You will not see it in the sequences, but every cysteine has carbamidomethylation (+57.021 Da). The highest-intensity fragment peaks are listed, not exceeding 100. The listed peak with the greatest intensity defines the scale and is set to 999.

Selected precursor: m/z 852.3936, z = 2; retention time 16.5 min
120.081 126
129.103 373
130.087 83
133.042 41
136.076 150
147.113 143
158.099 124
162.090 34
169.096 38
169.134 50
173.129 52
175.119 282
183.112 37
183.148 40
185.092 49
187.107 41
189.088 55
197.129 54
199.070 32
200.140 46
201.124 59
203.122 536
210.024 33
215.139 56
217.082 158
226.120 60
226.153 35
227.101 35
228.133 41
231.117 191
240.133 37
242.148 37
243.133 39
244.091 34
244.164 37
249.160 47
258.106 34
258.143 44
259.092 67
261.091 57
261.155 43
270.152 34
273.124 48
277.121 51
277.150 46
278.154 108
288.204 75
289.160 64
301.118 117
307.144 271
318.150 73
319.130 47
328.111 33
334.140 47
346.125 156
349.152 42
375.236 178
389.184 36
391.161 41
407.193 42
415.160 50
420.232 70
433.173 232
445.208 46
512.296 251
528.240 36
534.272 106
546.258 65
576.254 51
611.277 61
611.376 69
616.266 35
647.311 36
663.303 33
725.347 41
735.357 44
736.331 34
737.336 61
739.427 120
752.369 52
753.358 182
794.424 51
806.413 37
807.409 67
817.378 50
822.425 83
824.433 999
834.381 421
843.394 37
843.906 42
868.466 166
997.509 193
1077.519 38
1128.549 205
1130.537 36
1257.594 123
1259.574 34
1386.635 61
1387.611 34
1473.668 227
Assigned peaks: 175.12 (y1), 288.20 (y2), 375.24 (y3), 512.30 (y4), 739.43 (y6), 868.47 (y7), 997.51 (y8), 1128.55 (y9), 1257.59 (y10), 1386.64 (y11), 1473.67 (y12), 737.34 (y12++), 231.12 (b2), 318.15 (b3), 203.12 (a2), 843.39 (parent-H2O++), 346.13 (int SEE)
Leading candidate: MVSEEMEEQVHSIR
How sure: 0.99
Lower-ranked matches: -
Calculated monoisotopic mass: 1702.7655 Da | Precursor mass error: +4.2 ppm | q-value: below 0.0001 | Protein match: Kinesin-like protein KIF2C (KIF2C, Q99661) | Protein's organism: Homo sapiens | Precursor neutral mass: 1702.773 Da | Order not fixed by the main ion series: M1-V2, Q9-V10

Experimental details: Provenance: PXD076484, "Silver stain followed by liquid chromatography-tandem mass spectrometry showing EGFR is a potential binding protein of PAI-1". The sample is from Homo sapiens. Sample conditions: strain: Panc-1; material: pancreatic ductal adenocarcinoma cells; treatment: pull-down with bait Flag-PAI-1; extract: anti-Flag immunoprecipitate. Enzymatic digestion was performed using trypsin. Instrument used: Q Exactive Plus. Fragmentation used: HCD.